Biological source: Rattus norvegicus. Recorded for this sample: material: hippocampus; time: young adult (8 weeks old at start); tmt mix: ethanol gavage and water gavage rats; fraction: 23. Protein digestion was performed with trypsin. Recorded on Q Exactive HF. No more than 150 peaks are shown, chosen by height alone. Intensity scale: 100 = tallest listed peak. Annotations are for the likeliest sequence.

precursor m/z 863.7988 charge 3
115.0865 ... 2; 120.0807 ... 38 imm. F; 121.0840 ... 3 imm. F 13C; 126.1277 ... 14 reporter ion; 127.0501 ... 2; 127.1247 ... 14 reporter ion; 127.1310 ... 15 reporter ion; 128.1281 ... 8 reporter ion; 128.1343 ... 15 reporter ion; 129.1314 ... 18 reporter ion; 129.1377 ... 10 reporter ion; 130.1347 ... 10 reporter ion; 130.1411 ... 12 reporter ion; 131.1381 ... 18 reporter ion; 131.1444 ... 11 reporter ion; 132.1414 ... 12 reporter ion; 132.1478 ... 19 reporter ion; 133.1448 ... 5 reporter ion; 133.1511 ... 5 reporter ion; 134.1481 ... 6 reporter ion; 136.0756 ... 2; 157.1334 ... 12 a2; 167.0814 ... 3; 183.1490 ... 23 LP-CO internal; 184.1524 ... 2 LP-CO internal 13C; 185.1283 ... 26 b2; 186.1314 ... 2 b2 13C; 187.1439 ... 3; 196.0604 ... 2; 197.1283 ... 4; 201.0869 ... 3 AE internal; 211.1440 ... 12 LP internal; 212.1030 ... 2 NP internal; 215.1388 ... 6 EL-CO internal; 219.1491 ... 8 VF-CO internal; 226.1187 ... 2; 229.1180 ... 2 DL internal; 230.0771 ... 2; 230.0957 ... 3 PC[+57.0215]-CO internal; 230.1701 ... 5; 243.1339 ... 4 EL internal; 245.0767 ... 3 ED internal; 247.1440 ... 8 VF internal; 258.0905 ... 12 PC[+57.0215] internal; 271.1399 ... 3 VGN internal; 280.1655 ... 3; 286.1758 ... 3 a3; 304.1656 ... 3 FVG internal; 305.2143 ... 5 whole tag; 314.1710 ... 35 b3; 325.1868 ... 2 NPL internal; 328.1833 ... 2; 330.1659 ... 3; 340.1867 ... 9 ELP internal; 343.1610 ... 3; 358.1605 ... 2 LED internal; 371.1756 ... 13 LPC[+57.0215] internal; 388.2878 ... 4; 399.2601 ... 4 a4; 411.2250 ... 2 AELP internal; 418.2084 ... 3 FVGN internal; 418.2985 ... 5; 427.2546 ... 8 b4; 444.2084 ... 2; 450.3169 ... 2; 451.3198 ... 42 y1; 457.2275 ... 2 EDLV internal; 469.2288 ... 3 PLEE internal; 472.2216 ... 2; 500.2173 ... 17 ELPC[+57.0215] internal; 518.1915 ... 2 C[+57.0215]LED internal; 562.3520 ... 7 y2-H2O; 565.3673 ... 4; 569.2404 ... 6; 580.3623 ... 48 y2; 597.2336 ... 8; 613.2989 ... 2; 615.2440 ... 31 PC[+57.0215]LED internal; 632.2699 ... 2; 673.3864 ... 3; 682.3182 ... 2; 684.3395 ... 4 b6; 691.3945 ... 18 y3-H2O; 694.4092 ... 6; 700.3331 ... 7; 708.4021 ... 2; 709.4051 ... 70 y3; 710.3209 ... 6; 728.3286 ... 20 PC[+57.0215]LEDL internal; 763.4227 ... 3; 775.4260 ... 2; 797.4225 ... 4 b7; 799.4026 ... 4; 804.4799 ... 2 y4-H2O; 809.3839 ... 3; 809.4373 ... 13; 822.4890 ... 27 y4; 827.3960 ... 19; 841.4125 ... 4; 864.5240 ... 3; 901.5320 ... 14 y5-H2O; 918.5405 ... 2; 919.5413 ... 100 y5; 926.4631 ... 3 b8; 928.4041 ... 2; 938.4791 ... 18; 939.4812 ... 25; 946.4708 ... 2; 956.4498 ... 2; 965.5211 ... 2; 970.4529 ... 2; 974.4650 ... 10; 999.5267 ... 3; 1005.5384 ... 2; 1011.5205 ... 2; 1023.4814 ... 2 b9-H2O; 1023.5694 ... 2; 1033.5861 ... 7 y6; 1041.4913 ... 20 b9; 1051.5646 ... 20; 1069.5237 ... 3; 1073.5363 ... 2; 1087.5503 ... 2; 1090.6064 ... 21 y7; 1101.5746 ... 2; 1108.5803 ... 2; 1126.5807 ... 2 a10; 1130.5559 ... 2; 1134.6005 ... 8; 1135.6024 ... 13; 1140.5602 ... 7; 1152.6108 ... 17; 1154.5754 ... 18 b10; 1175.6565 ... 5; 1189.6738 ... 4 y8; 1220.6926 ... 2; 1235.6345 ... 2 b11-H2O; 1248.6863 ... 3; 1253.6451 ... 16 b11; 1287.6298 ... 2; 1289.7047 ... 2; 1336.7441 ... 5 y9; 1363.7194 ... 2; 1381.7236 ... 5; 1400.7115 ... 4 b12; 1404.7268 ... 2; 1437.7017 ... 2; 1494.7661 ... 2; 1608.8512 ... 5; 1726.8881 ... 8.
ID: LAELPC[+57.0215]LEDLVFVGNPLEEK[+304.2071] (confidence 99%)
Elemental formula: C111[13C]7H190N24[15N]2O36S
Monoisotopic mass: 2588.3732 Da
Error: +0.5 ppm
Share of listed intensity explained: 74%
Bonds covered: 17 of 19
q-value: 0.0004
Organism: Rattus norvegicus
Order not shown by the fragments: L1-A2, P5-C6